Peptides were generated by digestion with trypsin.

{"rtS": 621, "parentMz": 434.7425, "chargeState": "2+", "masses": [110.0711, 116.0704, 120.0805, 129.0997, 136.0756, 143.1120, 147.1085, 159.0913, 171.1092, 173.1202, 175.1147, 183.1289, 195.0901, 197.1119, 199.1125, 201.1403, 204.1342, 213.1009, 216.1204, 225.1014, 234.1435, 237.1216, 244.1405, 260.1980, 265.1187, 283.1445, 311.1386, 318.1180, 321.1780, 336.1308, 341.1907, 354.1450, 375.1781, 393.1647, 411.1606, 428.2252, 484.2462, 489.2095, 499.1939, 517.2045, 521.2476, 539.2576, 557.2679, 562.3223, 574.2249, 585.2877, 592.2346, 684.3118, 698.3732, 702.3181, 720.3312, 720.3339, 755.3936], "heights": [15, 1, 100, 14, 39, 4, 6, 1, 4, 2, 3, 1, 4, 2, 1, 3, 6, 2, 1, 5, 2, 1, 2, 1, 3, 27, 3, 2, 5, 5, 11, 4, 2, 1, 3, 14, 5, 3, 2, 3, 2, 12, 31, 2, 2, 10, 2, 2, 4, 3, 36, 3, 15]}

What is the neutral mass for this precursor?
867.470 Da, from (m/z − 1.00728) × 2.

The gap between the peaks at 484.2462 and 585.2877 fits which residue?
Gap: 101.0415 | Match: threonine (T) | Residue mass: 101.0477

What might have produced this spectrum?
LGITYSSK [99%]

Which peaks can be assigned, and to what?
{"234.1435": "y2", "321.1780": "y3", "484.2462": "y4", "585.2877": "y5", "698.3732": "y6", "755.3936": "y7", "136.0756": "imm Y"}

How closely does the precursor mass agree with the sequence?
Referenced to the computed m/z of 434.7424, the error is +0.3 ppm.